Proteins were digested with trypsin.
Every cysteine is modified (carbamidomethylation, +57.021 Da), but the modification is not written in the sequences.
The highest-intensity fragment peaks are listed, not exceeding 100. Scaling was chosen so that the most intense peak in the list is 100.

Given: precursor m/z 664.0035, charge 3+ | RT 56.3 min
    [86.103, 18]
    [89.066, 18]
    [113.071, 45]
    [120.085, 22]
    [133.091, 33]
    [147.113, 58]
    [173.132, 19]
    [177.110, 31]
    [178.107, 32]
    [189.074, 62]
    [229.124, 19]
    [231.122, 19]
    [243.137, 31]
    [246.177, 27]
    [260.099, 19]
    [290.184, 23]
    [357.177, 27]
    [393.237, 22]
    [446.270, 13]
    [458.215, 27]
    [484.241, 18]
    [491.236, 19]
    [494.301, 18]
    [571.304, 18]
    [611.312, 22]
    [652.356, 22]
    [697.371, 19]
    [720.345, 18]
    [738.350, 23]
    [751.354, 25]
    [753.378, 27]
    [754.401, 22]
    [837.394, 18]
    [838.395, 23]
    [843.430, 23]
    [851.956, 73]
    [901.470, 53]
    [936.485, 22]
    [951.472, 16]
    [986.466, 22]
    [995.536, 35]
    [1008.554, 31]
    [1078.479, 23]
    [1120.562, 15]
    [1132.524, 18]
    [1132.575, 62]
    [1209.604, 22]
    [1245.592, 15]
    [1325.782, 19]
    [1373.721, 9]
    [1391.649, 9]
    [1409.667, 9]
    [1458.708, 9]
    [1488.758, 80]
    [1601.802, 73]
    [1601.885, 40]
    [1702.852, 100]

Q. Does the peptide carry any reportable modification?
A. No modifications to list.

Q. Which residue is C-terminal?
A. The residue is lysine (K).

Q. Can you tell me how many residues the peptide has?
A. The peptide has 17 residues.

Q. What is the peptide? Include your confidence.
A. GMVTLDQIHEIMQTFVK, 99%

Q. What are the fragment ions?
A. {"y1": 147.11, "y2": 246.18, "LDQ internal": 357.18, "y4": 494.30, "y14-NH3^2": 843.43, "y14^2": 851.96, "y15^2": 901.47, "y8": 995.54, "y9": 1132.58, "y11": 1373.72, "y12": 1488.76, "y14": 1702.85}

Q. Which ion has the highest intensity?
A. That peak, m/z 1702.852, is y14: the last 14 residues (TLDQIHEIMQTFVK), charge 1+.

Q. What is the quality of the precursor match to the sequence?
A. Referenced to the computed m/z of 664.0094, the error is -8.9 ppm.